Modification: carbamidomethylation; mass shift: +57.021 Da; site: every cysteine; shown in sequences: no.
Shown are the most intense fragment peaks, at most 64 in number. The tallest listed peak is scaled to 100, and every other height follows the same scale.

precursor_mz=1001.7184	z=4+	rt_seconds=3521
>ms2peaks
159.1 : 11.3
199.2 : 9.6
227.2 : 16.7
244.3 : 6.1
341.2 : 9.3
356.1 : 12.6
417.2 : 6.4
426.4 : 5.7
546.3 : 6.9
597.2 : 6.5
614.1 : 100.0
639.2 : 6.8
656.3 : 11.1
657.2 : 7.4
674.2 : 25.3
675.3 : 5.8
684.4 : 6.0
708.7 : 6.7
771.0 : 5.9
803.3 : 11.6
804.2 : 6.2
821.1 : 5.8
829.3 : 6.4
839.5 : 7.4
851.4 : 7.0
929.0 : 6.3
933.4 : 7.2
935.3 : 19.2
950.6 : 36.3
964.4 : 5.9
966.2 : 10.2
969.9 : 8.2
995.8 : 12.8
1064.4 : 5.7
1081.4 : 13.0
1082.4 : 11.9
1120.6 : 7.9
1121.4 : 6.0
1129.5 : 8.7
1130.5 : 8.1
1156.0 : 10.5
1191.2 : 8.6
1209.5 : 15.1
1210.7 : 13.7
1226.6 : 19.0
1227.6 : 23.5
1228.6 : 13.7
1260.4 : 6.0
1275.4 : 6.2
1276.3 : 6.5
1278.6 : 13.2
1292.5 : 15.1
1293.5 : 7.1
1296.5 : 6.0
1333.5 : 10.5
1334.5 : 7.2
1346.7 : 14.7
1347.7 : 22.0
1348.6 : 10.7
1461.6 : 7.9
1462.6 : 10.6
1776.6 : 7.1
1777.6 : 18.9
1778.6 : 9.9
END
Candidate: ILAETQPELGTWGDGKGEDELSPEEIQMFEQENQR
Reliability: good, 90%
Not ruled out: nothing close
Elemental formula: C171H263N45O64S | Bond coverage: 10 of 34 | Protein match: Syntaxin-18 (STX18, Q9P2W9) | Taxon: Homo sapiens | Observed mass: 4002.844 Da
Annotated peaks: imm(W) (159.1), a2 (199.2), b2 (227.2), y3 (417.2), y4 (546.3), b6-NH3 (639.2), b6 or y5-H2O (656.3), y5 (674.2), y5 13C (675.3), y6 (803.3), y6 13C (804.2), y13++ (839.5), y7 (950.6), y8 (1081.4), b21++ (1120.6), y9 (1209.5), y9 13C (1210.7), b27++ (1462.6)

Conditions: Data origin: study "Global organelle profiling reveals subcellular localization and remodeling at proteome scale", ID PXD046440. The study covers Homo sapiens and Human coronavirus OC43. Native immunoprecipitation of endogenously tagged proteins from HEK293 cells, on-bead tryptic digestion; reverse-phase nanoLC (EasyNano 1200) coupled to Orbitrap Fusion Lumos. Sample conditions: strain: HEK293; material: cells. Digestion was done with trypsin. Fragmentation by HCD; spectra measured on Orbitrap Fusion Lumos. Fragment masses are of low resolution, good to about 0.5 m/z.